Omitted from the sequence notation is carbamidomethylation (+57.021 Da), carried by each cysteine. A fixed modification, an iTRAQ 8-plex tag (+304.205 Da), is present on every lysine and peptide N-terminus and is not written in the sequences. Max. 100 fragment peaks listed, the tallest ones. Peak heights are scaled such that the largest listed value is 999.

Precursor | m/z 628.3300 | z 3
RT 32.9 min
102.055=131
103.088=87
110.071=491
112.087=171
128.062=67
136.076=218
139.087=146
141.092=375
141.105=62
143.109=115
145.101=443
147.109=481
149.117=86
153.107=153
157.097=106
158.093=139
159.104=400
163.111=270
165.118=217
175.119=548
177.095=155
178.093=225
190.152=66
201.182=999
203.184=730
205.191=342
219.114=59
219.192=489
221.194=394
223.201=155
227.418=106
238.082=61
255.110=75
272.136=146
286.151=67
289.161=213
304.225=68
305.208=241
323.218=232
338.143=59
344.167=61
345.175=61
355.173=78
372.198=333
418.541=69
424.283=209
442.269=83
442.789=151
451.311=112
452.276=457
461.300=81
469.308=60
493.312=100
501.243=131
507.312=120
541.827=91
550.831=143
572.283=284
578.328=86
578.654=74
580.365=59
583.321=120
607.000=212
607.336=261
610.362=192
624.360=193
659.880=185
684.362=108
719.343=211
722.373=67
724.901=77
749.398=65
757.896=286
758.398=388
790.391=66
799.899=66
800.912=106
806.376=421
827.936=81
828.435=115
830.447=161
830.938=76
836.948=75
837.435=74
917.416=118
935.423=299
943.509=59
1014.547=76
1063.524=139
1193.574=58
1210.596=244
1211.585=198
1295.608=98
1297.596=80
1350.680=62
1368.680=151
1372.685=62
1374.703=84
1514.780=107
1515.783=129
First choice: FKESFAEM(+15.99)NR, 0.90
Theoretical neutral mass: 1881.9868 Da
Precursor mass error: -9.9 ppm
Matched intensity: 25%
Backbone bonds with an ion: 8 of 9
Order not fixed by the main ion series: E7-M8
Peaks accounted for: {"175.119": "y1", "289.161": "y2", "452.276": "b1", "442.789": "b2++", "507.312": "b3++", "550.831": "b4++", "624.360": "b5++", "659.880": "b6++", "158.093": "y1-NH3", "272.136": "y2-NH3", "372.198": "y3-CH4SO", "719.343": "y6-CH4SO", "806.376": "y7-CH4SO", "541.827": "b4-H2O++", "424.283": "a1", "607.000": "precursor-CH4SO+++", "102.055": "imm E", "112.087": "imm R-NH3", "305.208": "whole tag", "607.336": "precursor-CH4SO+++ iso1"}

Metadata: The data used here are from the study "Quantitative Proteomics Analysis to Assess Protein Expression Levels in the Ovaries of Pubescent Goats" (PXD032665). The analysed material came from Capra hircus. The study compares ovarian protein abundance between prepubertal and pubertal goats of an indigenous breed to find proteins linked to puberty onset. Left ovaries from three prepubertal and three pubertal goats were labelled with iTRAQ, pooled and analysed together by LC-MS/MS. Protein cleavage by trypsin. The instrument was Q Exactive HF.